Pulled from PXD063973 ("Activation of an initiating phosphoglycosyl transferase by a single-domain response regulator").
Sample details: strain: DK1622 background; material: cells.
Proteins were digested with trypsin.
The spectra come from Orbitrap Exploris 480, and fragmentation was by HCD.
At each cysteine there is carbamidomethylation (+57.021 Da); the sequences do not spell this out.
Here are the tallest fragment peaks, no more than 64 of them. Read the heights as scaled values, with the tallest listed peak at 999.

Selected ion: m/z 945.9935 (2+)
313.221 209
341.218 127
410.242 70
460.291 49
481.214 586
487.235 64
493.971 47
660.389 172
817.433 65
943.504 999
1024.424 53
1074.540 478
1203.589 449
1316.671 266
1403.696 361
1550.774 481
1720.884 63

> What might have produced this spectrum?
AVGIFSLEMPADQLLMR 99%

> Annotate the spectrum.
660.389 = y5, 943.504 = y8, 1074.540 = y9, 1203.589 = y10, 1316.671 = y11, 1403.696 = y12, 1550.774 = y13, 1720.884 = y15, 341.218 = b4, 817.433 = b8

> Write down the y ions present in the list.
y5, y8, y9, y10, y11, y12, y13 and y15.